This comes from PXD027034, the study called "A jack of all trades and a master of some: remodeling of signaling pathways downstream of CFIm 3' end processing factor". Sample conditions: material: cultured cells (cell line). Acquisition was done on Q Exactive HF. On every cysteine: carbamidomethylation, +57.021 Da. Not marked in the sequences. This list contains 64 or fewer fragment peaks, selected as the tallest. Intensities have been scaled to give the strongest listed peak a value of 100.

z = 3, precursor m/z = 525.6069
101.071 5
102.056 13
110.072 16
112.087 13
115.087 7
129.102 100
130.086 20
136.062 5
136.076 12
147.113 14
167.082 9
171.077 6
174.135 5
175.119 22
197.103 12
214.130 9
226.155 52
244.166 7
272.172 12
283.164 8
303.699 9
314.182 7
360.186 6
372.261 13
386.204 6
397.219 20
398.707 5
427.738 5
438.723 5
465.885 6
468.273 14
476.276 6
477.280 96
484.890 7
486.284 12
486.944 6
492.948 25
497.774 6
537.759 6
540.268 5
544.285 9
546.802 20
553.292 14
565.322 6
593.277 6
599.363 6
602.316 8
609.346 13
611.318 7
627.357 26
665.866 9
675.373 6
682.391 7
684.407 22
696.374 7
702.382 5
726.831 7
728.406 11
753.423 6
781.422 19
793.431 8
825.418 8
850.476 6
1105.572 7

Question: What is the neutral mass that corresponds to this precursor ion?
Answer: Neutral mass: 1573.799 Da; formula: (m/z − 1.00728) × 3.

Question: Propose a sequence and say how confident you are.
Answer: GRPSKTPS(+79.97)PSQPKK
P(correct): 98%

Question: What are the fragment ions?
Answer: 147.113 -> y_1; 372.261 -> y_3; 684.407 -> y_6; 214.130 -> b_2; 627.357 -> b_6; 314.182 -> b_6 2+; 129.102 -> y_1-H2O; 130.086 -> y_1-NH3; 753.423 -> y_7-H3PO4; 850.476 -> y_8-H3PO4; 197.103 -> b_2-NH3; 609.346 -> b_6-H2O; 793.431 -> b_8-H3PO4; 397.219 -> b_8-H3PO4 2+; 1105.572 -> b_11-H3PO4; 553.292 -> b_11-H3PO4 2+; 593.277 -> b_11-H2O 2+; 665.866 -> b_13-H3PO4 2+; 599.363 -> a_6; 492.948 -> prec-H3PO4 3+; 101.071 -> imm(Q); 112.087 -> imm(R-NH3)